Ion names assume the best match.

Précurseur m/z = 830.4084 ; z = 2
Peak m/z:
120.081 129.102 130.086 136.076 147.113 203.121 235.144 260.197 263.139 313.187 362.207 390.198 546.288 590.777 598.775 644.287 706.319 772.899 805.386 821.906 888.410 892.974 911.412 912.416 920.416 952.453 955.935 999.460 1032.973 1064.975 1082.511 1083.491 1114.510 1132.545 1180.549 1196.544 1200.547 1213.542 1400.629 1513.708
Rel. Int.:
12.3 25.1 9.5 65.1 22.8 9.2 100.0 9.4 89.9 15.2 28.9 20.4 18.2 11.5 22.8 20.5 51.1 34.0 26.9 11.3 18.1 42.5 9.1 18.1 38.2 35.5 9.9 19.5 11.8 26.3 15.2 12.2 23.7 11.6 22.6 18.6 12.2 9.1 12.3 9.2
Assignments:
129.102 y1-H2O
130.086 y1-NH3
147.113 y1
260.197 y2
772.899 y13 2+
821.906 precursor-NH3 2+
1200.547 b10
1400.629 b12
1513.708 b13
Ranking:
1. DNRTDQELLDEALK [strong, 90%]
Formula: C68H114N20O28
Theoretical neutral mass: 1658.8111 Da
Precursor mass error: -5.4 ppm
Share of listed intensity explained: 15%
Order taken from the database: N2-D10, E11-A12
Likely co-fragmented peptide: YVVMSAPSKDDTPM(ox)FVC(cam)GVNEK, 3+, precursor 830.72. Ions: b2 263.139, b3 362.207, y3 390.198, y5 546.288, y6 706.319, y7 805.386, y8 952.453, y10 1196.544

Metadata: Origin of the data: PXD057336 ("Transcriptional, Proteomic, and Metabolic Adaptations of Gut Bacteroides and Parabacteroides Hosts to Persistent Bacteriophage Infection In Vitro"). Protease used: trypsin. For these measurements the instrument was Orbitrap Exploris 480 and fragmentation was done by HCD.